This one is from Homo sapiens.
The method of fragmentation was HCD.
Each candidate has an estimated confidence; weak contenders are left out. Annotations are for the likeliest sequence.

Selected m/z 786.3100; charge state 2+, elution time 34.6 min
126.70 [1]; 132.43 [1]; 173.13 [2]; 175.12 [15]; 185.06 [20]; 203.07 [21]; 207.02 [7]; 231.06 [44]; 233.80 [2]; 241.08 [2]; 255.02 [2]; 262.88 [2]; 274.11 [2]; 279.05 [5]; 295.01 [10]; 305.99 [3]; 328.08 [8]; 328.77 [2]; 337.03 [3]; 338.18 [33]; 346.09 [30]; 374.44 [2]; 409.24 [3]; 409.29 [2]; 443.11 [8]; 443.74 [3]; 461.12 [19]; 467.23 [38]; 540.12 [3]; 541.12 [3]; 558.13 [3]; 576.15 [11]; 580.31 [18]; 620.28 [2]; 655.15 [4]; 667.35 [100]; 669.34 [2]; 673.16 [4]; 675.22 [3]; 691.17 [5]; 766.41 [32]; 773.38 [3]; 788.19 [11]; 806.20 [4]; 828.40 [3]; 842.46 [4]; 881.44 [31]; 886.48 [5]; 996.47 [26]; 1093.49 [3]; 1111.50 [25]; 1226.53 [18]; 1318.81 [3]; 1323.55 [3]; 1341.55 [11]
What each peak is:
175.12	y1 +R
338.18	y2 +Y
467.23	y3 +E
580.31	y4 +I
667.35	y5 +S
766.41	y6 +V
881.44	y7 +D
996.47	y8 +D
1111.50	y9 +D
1226.53	y10 +D
1341.55	y11 +D
231.06	b2 +DD
346.09	b3 +D
461.12	b4 +D
576.15	b5 +D
691.17	b6 +D
806.20	b7 +D
1093.49	y9-H2O
1323.55	y11-H2O
328.08	b3-H2O
443.11	b4-H2O
558.13	b5-H2O
673.16	b6-H2O
788.19	b7-H2O
203.07	a2
Call: DDDDDDDVSIEYR, 0.99
Elemental formula: C62H90N16O32
Calculated monoisotopic mass: 1570.5907 Da
Bonds covered: 11 of 12
Species: Homo sapiens
Order not shown by the fragments: none